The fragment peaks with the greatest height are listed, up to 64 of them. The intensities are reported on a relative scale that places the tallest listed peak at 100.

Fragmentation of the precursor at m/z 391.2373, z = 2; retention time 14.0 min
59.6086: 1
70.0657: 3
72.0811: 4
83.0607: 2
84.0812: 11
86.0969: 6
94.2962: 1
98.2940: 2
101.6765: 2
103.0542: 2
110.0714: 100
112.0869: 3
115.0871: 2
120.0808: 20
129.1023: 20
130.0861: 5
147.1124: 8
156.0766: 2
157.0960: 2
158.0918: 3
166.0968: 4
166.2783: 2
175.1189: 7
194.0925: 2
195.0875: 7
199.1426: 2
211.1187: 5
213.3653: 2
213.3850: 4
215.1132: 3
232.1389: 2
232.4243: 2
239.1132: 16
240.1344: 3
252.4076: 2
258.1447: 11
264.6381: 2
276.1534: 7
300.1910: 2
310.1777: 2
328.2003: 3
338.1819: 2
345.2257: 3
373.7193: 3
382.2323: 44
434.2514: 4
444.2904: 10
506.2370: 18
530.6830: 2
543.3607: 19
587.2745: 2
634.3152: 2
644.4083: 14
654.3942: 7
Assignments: 72.0811 [imm V], 86.0969 [imm L/I], 110.0714 [imm H], 112.0869 [imm R-NH3], 158.0918 [y1-NH3], 175.1189 [y1], 199.1426 [VV internal], 211.1187 [a2], 215.1132 [y2-NH3], 232.1389 [y2], 239.1132 [b2], 300.1910 [TVV internal], 328.2003 [y3-NH3], 338.1819 [b3], 345.2257 [y3], 382.2323 [precursor-H2O²⁺], 444.2904 [y4], 543.3607 [y5], 644.4083 [y6]
Best match: HTVVIGR - 99%
Elemental formula: C34H60N12O9 | Calculated monoisotopic mass: 780.4606 Da | Bond coverage: 6 of 6 | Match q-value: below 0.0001 | Measured neutral mass: 780.460 Da

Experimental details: Organism(s): Maribacter sp. MAR_2009_72. Recorded for this sample: strain: MAR_2009_72 (DSM 29384); material: cells; medium: HaHa_100V with 0.3 g/L casamino acids; treatment: galactose; dose: 2 g/L; time: harvest at OD600 0.25. The digestion used trypsin. Instrument: Q Exactive HF, HCD.